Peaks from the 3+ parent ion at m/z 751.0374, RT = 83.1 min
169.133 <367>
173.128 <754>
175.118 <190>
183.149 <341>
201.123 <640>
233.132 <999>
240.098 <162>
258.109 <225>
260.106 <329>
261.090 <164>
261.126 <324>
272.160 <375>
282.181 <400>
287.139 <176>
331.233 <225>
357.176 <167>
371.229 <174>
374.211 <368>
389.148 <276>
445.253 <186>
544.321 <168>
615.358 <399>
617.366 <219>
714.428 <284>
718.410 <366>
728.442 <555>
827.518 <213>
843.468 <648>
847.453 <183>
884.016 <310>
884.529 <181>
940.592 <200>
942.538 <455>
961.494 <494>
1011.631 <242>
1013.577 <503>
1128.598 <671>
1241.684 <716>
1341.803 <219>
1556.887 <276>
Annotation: -
Match: no reliable match
Measured neutral mass: 2250.090 Da

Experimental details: Sample source (organism): Hyphomicrobium sp. MC8b. The sample: strain: MC8b; material: cells; medium: mineral minimal medium; time: exponential phase; genome: PRJEB40967. Proteins were cut into peptides with trypsin. The data come from Q Exactive HF.